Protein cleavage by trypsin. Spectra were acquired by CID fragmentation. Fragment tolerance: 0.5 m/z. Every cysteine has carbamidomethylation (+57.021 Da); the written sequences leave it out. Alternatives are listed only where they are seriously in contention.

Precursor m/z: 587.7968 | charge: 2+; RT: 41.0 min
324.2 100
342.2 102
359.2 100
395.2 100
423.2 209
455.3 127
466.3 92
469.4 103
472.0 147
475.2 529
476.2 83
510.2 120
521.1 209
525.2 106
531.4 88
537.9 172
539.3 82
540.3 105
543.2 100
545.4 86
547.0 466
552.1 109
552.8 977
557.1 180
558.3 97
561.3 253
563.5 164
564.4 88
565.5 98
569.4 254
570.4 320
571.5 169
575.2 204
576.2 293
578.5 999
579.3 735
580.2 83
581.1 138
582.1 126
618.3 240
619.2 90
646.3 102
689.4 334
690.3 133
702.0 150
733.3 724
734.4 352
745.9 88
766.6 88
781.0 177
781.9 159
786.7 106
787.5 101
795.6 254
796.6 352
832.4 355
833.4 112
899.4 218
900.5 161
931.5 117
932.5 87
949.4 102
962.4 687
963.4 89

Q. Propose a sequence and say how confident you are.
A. IVSWAAAEGDR
Chance of being right: 99%

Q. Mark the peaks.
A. 531.4 is y10^2, 539.3 is b5-18, 547.0 is y5, 578.5 is precursor-18^2, 618.3 is y6, 619.2 is y6 13C, 689.4 is y7, 690.3 is y7 13C, 962.4 is y9, 963.4 is y9 13C

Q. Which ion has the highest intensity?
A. Assignment for m/z 578.5: precursor-18^2, i.e. the whole peptide after loss of water.

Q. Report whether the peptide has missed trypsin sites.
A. No missed sites.

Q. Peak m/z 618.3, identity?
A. m/z 618.3 corresponds to y6, i.e. the last 6 residues (AAEGDR), charge 1+.

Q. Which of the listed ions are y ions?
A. y5, y6, y7, y9 and y10.